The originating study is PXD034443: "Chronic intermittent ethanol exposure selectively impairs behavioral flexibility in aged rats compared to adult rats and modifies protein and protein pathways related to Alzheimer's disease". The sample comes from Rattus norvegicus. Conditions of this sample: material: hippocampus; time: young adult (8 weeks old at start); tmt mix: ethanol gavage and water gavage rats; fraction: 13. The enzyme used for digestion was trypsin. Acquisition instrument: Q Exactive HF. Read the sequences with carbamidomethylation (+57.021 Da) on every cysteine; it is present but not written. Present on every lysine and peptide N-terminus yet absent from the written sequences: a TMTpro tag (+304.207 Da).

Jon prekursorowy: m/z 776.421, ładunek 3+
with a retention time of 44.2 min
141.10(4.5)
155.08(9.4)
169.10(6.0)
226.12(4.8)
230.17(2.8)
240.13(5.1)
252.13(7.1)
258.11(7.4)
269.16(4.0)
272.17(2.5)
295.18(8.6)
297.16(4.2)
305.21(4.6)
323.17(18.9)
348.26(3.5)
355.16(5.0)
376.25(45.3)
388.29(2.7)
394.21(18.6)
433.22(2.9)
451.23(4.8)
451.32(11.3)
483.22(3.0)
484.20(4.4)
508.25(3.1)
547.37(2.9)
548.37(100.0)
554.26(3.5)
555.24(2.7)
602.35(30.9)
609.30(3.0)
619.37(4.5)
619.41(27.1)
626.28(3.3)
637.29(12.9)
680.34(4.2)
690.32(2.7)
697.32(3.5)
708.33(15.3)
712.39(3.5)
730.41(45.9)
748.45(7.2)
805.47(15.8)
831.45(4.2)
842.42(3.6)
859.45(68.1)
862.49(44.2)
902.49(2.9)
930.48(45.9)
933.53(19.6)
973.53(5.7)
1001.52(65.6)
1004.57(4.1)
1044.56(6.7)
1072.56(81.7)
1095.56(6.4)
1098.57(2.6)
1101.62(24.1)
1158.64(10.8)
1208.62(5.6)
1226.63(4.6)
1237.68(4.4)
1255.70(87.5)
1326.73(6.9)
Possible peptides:
- APEQEAAAPGPAAGGEAPK: 0.99
Modified residues: only the fixed ones
Theoretical neutral mass: 2326.2414 Da
Bond coverage: 17 of 18
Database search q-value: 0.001
Organism: Rattus norvegicus
Neutral mass: 2326.241 Da
Specificity: one end was not made by the enzyme
Peaks accounted for:
- y1, 451.32
- y2, 548.37
- y3, 619.41
- y4, 748.45
- y5, 805.47
- y6, 862.49
- y7, 933.53
- y8, 1004.57
- y9, 1101.62
- y10, 1158.64
- y11, 1255.70
- y12, 1326.73
- b1, 376.25
- b3, 602.35
- b4, 730.41
- b5, 859.45
- b6, 930.48
- b7, 1001.52
- b8, 1072.56
- b10, 1226.63
- y11-H2O, 1237.68
- b4-H2O, 712.39
- b5-NH3, 842.42
- b10-H2O, 1208.62
- a1, 348.26
- a5, 831.45
- a6, 902.49
- a7, 973.53
- a8, 1044.56
- int. AP-CO, 141.10
- int. PG, 155.08
- int. AP, 169.10
- int. APG, 226.12
- int. AAP, 240.13
- int. PGP, 252.13
- int. EQ, 258.11
- int. AAPG, 297.16
- int. APGP, 323.17
- int. PEQ, 355.16
- int. PGPAA, 394.21
- int. PGPAAG, 451.23
- int. PAAGGE, 483.22
- int. PEQE, 484.20
- int. PEQEA, 555.24
- int. PEQEAA, 626.28
- tag ion, 305.21